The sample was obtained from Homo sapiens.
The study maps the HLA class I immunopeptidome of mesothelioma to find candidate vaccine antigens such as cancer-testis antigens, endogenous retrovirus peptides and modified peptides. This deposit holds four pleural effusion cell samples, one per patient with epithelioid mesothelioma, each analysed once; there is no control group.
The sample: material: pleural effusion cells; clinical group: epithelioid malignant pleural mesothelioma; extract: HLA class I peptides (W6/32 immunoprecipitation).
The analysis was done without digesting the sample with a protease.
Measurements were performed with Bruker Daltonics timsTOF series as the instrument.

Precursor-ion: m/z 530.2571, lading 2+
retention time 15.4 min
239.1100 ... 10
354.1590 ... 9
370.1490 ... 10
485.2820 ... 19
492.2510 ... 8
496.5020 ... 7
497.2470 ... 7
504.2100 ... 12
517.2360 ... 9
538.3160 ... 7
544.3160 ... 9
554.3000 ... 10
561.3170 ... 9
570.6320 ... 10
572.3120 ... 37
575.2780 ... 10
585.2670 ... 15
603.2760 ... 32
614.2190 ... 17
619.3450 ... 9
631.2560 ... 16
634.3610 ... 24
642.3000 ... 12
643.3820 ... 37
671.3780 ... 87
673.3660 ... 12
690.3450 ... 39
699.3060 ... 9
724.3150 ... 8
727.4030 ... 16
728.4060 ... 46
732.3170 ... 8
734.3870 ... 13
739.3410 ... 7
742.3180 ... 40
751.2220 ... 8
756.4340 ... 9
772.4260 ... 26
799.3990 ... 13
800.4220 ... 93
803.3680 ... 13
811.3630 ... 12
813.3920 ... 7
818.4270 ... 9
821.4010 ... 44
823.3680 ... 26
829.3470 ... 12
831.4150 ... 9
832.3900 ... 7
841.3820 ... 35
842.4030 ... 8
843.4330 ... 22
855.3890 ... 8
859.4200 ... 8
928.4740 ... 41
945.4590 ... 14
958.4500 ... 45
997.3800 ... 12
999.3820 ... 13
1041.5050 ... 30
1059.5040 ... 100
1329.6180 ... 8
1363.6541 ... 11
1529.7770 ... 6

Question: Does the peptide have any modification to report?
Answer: No.

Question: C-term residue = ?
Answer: Leucine or isoleucine, symbol L/I.

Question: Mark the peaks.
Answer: y5 561.3170; y6 +E 690.3450; y7 +M 821.4010; y8 +H 958.4500; b2 +TH 239.1100; b3 +M 370.1490; b5 +ED 614.2190; b6 +K 742.3180; b7 +V 841.3820; y7-18 803.3680; b6-18 724.3150; b7-18 823.3680; a7 813.3920; precursor 1059.5040; internal MEDK 504.2100

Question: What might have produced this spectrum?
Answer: THMEDKVSL
Posterior probability: 0.99
Also possible: nothing close